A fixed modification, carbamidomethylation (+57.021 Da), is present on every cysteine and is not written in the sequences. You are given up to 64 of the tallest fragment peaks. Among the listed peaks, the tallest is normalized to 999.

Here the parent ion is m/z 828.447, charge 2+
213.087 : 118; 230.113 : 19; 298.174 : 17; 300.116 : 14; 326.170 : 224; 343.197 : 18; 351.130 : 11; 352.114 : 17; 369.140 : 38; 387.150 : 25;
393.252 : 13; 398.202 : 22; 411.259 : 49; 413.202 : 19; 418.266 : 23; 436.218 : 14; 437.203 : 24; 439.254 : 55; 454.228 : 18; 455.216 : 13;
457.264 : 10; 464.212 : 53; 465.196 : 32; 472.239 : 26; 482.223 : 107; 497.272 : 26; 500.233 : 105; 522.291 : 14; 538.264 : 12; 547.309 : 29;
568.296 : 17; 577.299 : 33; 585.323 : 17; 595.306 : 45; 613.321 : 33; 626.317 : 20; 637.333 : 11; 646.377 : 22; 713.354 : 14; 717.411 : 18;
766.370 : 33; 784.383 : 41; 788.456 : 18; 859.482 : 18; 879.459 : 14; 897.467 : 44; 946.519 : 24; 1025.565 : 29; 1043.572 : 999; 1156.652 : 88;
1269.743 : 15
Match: SSPDLIPSAAAVESAIK
Conf.: 0.99
Mods: none; Calculated mass: 1654.8778 Da; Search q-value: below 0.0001; From protein: PPM-type phosphatase domain-containing protein (SMACR_02452, A0A8S8ZTJ4); Protein positions: 265-281; Taxon: Sordaria macrospora; Stretches of unproven order: S1-D4, S14-K17
Peak assignments: 1043.572 y11 | 326.170 int(PDL) | 213.087 int(PD) | 482.223 b5-H2O | 500.233 b5 | 1156.652 y12 | 439.254 int(PDLI) | 411.259 int(LIPS) | 595.306 b6-H2O | 369.140 b4-H2O | 613.321 b6 | 1025.565 y11-H2O | 547.309 y5 | 497.272 int(PSAAAV) | 472.239 a5 | 387.150 b4 | 946.519 y10 | 418.266 y4 | 398.202 int(PSAAA) | 646.377 y6 | 413.202 int(SPDL) | 230.113 int(SAA) | 717.411 y7 | 788.456 y8 | 859.482 y9 | 298.174 int(IPS) | 585.323 a6 | 1269.743 y13 | 300.116 int(SPD) | 522.291 y11 2+

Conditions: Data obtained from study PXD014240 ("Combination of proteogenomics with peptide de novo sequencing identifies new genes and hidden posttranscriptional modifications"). Species of origin: Sordaria macrospora. Recorded for this sample: strain: R19027 (wild type); genotype: wild type; genome: PRJNA391581; material: mycelium; time: 7 days; medium: BMM liquid medium; method: trypsin digestion, pH 8. Enzyme: trypsin.